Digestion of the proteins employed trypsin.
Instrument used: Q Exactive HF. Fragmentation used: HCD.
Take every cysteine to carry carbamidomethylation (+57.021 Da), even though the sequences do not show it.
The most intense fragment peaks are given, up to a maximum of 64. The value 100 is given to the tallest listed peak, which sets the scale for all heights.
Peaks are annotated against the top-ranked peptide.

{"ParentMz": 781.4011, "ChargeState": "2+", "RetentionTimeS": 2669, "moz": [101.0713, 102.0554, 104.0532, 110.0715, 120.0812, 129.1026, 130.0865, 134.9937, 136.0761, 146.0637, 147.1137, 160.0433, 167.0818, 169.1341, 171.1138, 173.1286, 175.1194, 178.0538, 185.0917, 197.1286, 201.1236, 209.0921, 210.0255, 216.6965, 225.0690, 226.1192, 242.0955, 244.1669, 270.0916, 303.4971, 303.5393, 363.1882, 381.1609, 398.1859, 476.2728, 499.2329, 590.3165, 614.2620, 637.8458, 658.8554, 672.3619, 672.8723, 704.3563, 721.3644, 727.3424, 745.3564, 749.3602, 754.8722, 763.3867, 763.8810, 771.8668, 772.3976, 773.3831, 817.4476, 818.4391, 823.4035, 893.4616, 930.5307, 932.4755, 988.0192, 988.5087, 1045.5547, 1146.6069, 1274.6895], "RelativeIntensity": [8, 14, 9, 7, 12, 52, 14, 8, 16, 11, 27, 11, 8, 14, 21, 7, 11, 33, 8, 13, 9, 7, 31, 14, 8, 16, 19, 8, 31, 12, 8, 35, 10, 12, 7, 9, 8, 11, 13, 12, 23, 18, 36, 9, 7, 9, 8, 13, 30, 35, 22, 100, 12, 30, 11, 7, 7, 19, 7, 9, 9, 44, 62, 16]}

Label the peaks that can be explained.
immonium E = 102.06, immonium M = 104.05, y1-H2O = 129.10, y1-NH3 = 130.09, a1 = 146.06, y1 = 147.11, int IS-CO = 173.13, int IS = 201.12, b2-H2O = 270.09, y3 = 363.19, b3-H2O = 398.19, y4 = 476.27, b4-H2O = 499.23, y5 = 590.32, b5-H2O = 614.26, y11++ = 637.85, y6 = 704.36, b6-H2O = 727.34, b6 = 745.36, precursor-H2O++ = 772.40, y7 = 817.45, y8 = 930.53, y9 = 1045.55, y10 = 1146.61, y11 = 1274.69

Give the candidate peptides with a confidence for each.
(ac)-MNKTDLINNISEK, highly likely, 90%; MNK(ac)TDLINNISEK, less likely, 5%
Same sequence; the site is what is uncertain.

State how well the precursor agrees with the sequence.
By calculation the m/z is 781.3982, which means an error of +3.8 ppm.